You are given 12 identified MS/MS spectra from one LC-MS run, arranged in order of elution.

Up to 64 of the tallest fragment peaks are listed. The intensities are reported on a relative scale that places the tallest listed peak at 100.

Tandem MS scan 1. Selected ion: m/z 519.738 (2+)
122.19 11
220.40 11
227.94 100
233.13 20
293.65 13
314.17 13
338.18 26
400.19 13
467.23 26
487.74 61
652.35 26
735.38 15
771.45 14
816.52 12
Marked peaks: 338.18 = y_2; 467.23 = y_3; 652.35 = y_5; 400.19 = y_6^2; 735.38 = y_6-CH4SO; 487.74 = p-CH4SO^2
Rank 1: [Gln->pyro-Glu]-QQM[Oxidation]GKEYR (0.99)
Modified residues: cyclisation to pyroglutamate on the N-terminus and oxidation on M3; Formula: C43H67N13O15S; Calculated mass: 1037.4600 Da; Matched intensity: 46%; Backbone bonds with an ion: 4 of 7; Order not fixed by the main ion series: Q1-Q2, G4-K5, Y7-R8

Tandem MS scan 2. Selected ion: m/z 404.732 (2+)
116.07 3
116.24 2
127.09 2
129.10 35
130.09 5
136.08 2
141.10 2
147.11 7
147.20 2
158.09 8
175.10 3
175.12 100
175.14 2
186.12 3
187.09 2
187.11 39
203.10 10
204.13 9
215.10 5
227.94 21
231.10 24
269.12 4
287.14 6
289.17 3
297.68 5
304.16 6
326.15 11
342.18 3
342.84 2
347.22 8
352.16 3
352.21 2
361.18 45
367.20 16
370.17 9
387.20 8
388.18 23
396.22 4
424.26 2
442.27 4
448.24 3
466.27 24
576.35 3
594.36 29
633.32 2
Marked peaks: 147.11 = y_1; 204.13 = y_2; 367.20 = y_3; 466.27 = y_4; 594.36 = y_5; 297.68 = y_5^2; 347.22 = y_6^2; 215.10 = b_2; 442.27 = b_4; 129.10 = y_1-H2O; 130.09 = y_1-NH3; 186.12 = y_2-H2O; 289.17 = y_5-NH3^2; 187.11 = a_2; 396.22 = p-NH3^2; 136.08 = imm Y
Rank 1: DVKVYGK (0.99)
Modified residues: none; Formula: C37H61N9O11; Calculated mass: 807.4491 Da; Matched intensity: 38%; Backbone bonds with an ion: 6 of 6; Order not fixed by the main ion series: none

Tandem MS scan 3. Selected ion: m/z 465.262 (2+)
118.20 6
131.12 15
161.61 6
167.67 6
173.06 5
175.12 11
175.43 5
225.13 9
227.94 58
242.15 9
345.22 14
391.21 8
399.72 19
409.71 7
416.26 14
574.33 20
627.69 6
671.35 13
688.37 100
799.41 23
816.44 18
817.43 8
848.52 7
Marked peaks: 175.12 = y_1; 345.22 = y_3; 416.26 = y_4; 574.33 = y_6; 688.37 = y_7; 816.44 = y_8; 242.15 = b_2; 671.35 = y_7-NH3; 799.41 = y_8-NH3; 399.72 = y_8-H2O^2; 225.13 = b_2-NH3
Rank 1: IQNGTAGIR (0.99)
Modified residues: none; Formula: C38H68N14O13; Calculated mass: 928.5090 Da; Matched intensity: 65%; Backbone bonds with an ion: 6 of 8; Order not fixed by the main ion series: G4-T5, G7-I8

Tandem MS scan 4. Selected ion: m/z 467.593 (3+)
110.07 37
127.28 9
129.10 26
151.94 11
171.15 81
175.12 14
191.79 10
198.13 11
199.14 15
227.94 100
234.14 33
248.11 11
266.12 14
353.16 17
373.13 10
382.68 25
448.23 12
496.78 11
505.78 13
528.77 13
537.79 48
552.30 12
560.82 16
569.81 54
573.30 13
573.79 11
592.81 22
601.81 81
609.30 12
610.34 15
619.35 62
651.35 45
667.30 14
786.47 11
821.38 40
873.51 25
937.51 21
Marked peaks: 234.14 = y_2; 609.30 = y_5; 937.51 = y_8; 537.79 = y_9^2; 573.30 = y_10^2; 601.81 = y_11^2; 651.35 = y_12^2; 199.14 = b_2; 129.10 = y_1-H2O; 786.47 = y_7-CH4SO; 873.51 = y_8-CH4SO; 505.78 = y_9-CH4SO^2; 528.77 = y_9-H2O^2; 569.81 = y_11-CH4SO^2; 592.81 = y_11-H2O^2; 171.15 = a_2; 266.12 = int. GAH; 353.16 = int. GAHS; 110.07 = imm H
Rank 1: VVGAHSLKEM[Oxidation]VSK (0.99)
Modified residues: oxidation on M10; Formula: C60H105N17O19S; Calculated mass: 1399.7493 Da; Matched intensity: 60%; Backbone bonds with an ion: 7 of 12; Order not fixed by the main ion series: S6-K8, E9-V11, S12-K13

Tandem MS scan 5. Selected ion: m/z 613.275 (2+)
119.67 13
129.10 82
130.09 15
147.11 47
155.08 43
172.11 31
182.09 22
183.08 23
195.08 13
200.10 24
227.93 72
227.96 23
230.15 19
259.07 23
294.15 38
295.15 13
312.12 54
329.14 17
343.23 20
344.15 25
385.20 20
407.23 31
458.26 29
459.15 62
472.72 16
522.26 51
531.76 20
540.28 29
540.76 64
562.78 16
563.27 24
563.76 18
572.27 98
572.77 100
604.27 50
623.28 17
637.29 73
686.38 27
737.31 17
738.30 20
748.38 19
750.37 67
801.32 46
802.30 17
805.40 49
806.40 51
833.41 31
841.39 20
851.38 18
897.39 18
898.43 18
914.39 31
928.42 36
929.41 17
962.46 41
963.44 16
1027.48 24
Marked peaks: 147.11 = y_1; 294.15 = y_2; 407.23 = y_3; 522.26 = y_4; 637.29 = y_5; 750.37 = y_6; 897.39 = y_7; 200.10 = b_2; 329.14 = b_3; 129.10 = y_1-H2O; 130.09 = y_1-NH3; 230.15 = y_2-CH4SO; 343.23 = y_3-CH4SO; 458.26 = y_4-CH4SO; 686.38 = y_6-CH4SO; 833.41 = y_7-CH4SO; 182.09 = b_2-H2O; 183.08 = b_2-NH3; 312.12 = b_3-NH3; 459.15 = b_4-NH3; 801.32 = b_7-H2O; 802.30 = b_7-NH3; 914.39 = b_8-H2O; 172.11 = a_2; 604.27 = p-H2O^2; 344.15 = int. LDD
Rank 1: QAEM[Oxidation]LDDLM[Oxidation]K (0.99)
Modified residues: oxidation on M4 and oxidation on M9; Formula: C49H84N12O20S2; Calculated mass: 1224.5366 Da; Matched intensity: 50%; Backbone bonds with an ion: 8 of 9; Organism: Heterocephalus glaber; Order not fixed by the main ion series: Q1-A2

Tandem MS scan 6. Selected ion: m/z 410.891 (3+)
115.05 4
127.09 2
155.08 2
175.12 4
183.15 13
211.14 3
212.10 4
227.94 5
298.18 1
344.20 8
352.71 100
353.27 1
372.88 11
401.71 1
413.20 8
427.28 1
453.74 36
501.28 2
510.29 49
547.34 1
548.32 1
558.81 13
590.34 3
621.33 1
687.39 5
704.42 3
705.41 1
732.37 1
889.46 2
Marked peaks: 175.12 = y_1; 704.42 = y_5; 352.71 = y_5^2; 453.74 = y_7^2; 510.29 = y_8^2; 558.81 = y_9^2; 372.88 = y_9^3; 115.05 = b_2; 212.10 = b_3; 427.28 = y_3-NH3; 590.34 = y_4-NH3; 687.39 = y_5-NH3; 344.20 = y_5-NH3^2; 401.71 = y_6-NH3^2; 889.46 = y_7-NH3; 501.28 = y_8-H2O^2; 127.09 = int. GP-CO; 155.08 = int. GP; 183.15 = int. PL-CO; 211.14 = int. PL; 298.18 = int. PLS; 413.20 = int. PLSD
Rank 1: GGPLSDPYRLR (0.99)
Modified residues: none; Formula: C54H87N17O16; Calculated mass: 1229.6517 Da; Matched intensity: 96%; Backbone bonds with an ion: 5 of 10; Order not fixed by the main ion series: S5-D6, P7-L10

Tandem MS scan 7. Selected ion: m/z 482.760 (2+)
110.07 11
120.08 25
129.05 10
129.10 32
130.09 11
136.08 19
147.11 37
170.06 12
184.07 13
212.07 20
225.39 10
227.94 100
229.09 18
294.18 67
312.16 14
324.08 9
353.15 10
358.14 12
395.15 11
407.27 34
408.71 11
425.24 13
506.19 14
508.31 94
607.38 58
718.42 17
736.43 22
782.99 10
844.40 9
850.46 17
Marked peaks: 147.11 = y_1; 294.18 = y_2; 407.27 = y_3; 508.31 = y_4; 607.38 = y_5; 736.43 = y_6; 850.46 = y_7; 229.09 = b_2; 358.14 = b_3; 129.10 = y_1-H2O; 130.09 = y_1-NH3; 718.42 = y_6-H2O; 212.07 = b_2-NH3; 120.08 = imm F
Rank 1: NNEVTLFK (0.99)
Modified residues: none; Formula: C43H69N11O14; Calculated mass: 963.5025 Da; Matched intensity: 63%; Backbone bonds with an ion: 7 of 7; Order not fixed by the main ion series: none

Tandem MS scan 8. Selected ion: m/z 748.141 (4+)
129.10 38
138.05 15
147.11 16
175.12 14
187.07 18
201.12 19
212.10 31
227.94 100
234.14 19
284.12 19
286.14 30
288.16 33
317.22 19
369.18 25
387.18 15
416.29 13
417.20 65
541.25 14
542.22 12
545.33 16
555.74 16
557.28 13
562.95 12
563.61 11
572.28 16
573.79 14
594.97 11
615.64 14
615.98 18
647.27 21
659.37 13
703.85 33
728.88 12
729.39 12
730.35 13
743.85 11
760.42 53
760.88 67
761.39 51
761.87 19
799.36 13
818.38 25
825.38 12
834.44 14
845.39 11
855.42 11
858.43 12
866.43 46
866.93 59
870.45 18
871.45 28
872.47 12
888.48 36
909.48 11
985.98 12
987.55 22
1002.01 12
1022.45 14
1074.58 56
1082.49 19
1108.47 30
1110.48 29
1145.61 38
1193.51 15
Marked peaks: 147.11 = y_1; 317.22 = y_3; 416.29 = y_4; 545.33 = y_5; 659.37 = y_6; 760.42 = y_7; 888.48 = y_8; 987.55 = y_9; 1074.58 = y_10; 1145.61 = y_11; 818.38 = b_7; 573.79 = b_10^2; 703.85 = b_12^2; 760.88 = b_13^2; 866.43 = b_15^2; 615.64 = b_16^3; 1002.01 = b_18^2; 129.10 = y_1-H2O; 870.45 = y_8-H2O; 871.45 = y_8-NH3; 286.14 = int. EVG; 866.93 = b_15^2 13C
Rank 1: AM[Oxidation]KEENVKTVLM[Oxidation]NPNIASVQTNEVGLK (0.99)
Modified residues: oxidation on M2 and oxidation on M12; Formula: C126H217N35O44S2; Calculated mass: 2988.5260 Da; Matched intensity: 44%; Backbone bonds with an ion: 15 of 26; Order not fixed by the main ion series: A1-V7, K8-V10, L11-M12, P14-N15, G25-L26

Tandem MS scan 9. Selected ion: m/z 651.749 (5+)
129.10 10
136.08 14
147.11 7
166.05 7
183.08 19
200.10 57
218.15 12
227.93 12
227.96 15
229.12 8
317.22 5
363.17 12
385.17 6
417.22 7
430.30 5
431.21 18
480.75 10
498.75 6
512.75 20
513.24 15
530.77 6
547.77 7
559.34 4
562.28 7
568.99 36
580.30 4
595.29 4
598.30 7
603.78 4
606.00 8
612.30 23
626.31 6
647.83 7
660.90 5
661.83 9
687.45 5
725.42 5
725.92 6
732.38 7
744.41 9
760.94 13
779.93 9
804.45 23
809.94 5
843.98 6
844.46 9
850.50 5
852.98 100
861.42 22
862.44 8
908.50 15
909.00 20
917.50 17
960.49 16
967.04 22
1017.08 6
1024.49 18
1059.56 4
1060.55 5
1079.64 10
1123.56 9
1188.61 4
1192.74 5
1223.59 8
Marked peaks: 147.11 = y_1; 218.15 = y_2; 317.22 = y_3; 430.30 = y_4; 559.34 = y_5; 687.45 = y_6; 850.50 = y_7; 1079.64 = y_9; 1192.74 = y_10; 660.90 = y_11^2; 725.42 = y_12^2; 760.94 = y_13^2; 804.45 = y_14^2; 852.98 = y_15^2; 568.99 = y_15^3; 917.50 = y_16^2; 967.04 = y_17^2; 200.10 = b_2; 363.17 = b_3; 547.77 = b_10^2; 1223.59 = b_11; 612.30 = b_11^2; 661.83 = b_12^2; 129.10 = y_1-H2O; 843.98 = y_15-H2O^2; 844.46 = y_15-NH3^2; 908.50 = y_16-H2O^2; 909.00 = y_16-NH3^2; 183.08 = b_2-NH3; 598.30 = b_6-H2O; 603.78 = b_11-NH3^2; 229.12 = int. EV; 385.17 = int. EPSA; 417.22 = int. YPGV; 626.31 = int. PSAEQI; 136.08 = imm Y; 725.92 = y_12^2 13C
Rank 1: AQYPGVHINNEVVEPSAEQITKYKELVAK (0.99)
Modified residues: none; Formula: C146H232N38O46; Calculated mass: 3253.6983 Da; Matched intensity: 67%; Backbone bonds with an ion: 20 of 28; Organism: Heterocephalus glaber; Order not fixed by the main ion series: A1-Q2, P4-N10, T21-K22

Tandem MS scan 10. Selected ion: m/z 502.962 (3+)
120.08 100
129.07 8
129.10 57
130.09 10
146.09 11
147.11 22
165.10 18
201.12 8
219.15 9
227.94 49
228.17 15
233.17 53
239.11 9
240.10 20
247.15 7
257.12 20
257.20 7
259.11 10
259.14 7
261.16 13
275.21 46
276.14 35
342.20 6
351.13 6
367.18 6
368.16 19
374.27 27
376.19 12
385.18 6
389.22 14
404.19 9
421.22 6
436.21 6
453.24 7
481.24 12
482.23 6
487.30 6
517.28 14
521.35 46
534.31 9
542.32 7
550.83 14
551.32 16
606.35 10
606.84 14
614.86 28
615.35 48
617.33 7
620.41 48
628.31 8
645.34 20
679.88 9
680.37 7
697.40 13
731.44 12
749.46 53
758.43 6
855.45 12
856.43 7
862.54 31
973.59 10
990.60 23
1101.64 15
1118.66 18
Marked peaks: 147.11 = y_1; 275.21 = y_2; 374.27 = y_3; 521.35 = y_4; 620.41 = y_5; 749.46 = y_6; 862.54 = y_7; 990.60 = y_8; 1118.66 = y_9; 697.40 = y_11^2; 261.16 = b_2; 389.22 = b_3; 517.28 = b_4; 645.34 = b_5; 758.43 = b_6; 129.10 = y_1-H2O; 130.09 = y_1-NH3; 257.20 = y_2-H2O; 731.44 = y_6-H2O; 973.59 = y_8-NH3; 487.30 = y_8-NH3^2; 1101.64 = y_9-NH3; 550.83 = y_9-H2O^2; 551.32 = y_9-NH3^2; 614.86 = y_10-H2O^2; 615.35 = y_10-NH3^2; 628.31 = b_5-NH3; 233.17 = a_2; 219.15 = int. VF-CO; 228.17 = int. VK; 247.15 = int. VF; 257.12 = int. QQ; 276.14 = int. FQ; 342.20 = int. LEV; 376.19 = int. EVF; 385.18 = int. QQQ; 404.19 = int. FQQ; 120.08 = imm F
Rank 1: IFQQQLEVFVKK (0.99)
Modified residues: none; Formula: C72H115N17O18; Calculated mass: 1505.8606 Da; Matched intensity: 76%; Backbone bonds with an ion: 11 of 11; Organism: Heterocephalus glaber; Order not fixed by the main ion series: none

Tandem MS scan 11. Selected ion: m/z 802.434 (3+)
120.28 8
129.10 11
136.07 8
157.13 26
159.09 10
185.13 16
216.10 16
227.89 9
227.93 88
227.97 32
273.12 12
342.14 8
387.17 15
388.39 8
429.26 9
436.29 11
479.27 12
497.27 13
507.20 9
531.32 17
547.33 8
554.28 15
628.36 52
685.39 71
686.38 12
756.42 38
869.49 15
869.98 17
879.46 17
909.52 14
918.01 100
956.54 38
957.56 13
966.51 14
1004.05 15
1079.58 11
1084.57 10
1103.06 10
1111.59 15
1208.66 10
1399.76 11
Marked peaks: 531.32 = y_5; 628.36 = y_6; 685.39 = y_7; 756.42 = y_8; 869.49 = y_9; 956.54 = y_10; 918.01 = y_17^2; 185.13 = b_2; 966.51 = y_18-NH3^2; 157.13 = a_2; 216.10 = int. SQ; 273.12 = int. SQG; 387.17 = int. SQGN; 497.27 = int. PPSSK; 159.09 = imm W
Rank 1: LASQGNPPLKEWQSLAGPPSSKL (0.90)
Modified residues: none; Formula: C108H173N29O33; Calculated mass: 2404.2751 Da; Matched intensity: 53%; Backbone bonds with an ion: 8 of 22; Order not fixed by the main ion series: L1-A2, S3-N6, P7-Q13, P19-L23

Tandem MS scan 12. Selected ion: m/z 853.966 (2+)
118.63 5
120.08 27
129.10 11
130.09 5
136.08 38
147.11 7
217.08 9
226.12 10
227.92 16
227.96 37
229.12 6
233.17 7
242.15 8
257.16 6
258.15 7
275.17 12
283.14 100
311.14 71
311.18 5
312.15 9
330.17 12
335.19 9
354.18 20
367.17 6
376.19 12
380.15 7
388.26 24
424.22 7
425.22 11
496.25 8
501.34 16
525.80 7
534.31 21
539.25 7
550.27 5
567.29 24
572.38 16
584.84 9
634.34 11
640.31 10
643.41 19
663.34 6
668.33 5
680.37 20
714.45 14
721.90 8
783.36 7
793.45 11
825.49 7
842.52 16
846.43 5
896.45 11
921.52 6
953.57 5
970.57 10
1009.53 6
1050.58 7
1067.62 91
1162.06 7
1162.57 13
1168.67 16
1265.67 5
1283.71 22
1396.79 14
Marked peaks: 147.11 = y_1; 275.17 = y_2; 388.26 = y_3; 501.34 = y_4; 572.38 = y_5; 643.41 = y_6; 714.45 = y_7; 842.52 = y_8; 970.57 = y_9; 1067.62 = y_10; 534.31 = y_10^2; 1168.67 = y_11; 584.84 = y_11^2; 1283.71 = y_12; 1396.79 = y_13; 311.14 = b_2; 424.22 = b_3; 539.25 = b_4; 640.31 = b_5; 129.10 = y_1-H2O; 130.09 = y_1-NH3; 257.16 = y_2-H2O; 258.15 = y_2-NH3; 825.49 = y_8-NH3; 525.80 = y_10-NH3^2; 283.14 = a_2; 217.08 = int. DT; 226.12 = int. PQ; 229.12 = int. LD; 242.15 = int. LQ; 330.17 = int. LDT; 354.18 = int. PQQ; 376.19 = int. FLD; 425.22 = int. PQQA; 496.25 = int. PQQAA; 567.29 = int. PQQAAA; 120.08 = imm F; 136.08 = imm Y
Rank 1: YFLDTPQQAAAILQK (0.90)
Modified residues: none; Formula: C79H123N19O23; Calculated mass: 1705.9039 Da; Matched intensity: 76%; Backbone bonds with an ion: 13 of 14; Order not fixed by the main ion series: Y1-F2

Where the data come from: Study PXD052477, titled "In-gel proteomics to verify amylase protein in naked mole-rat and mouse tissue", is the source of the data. Species in the dataset: Mus musculus and Heterocephalus glaber. Recorded for this sample: extract: in-gel tryptic digest. Cleavage enzyme: trypsin. Note that the data were acquired on Orbitrap Exploris 480 with HCD fragmentation.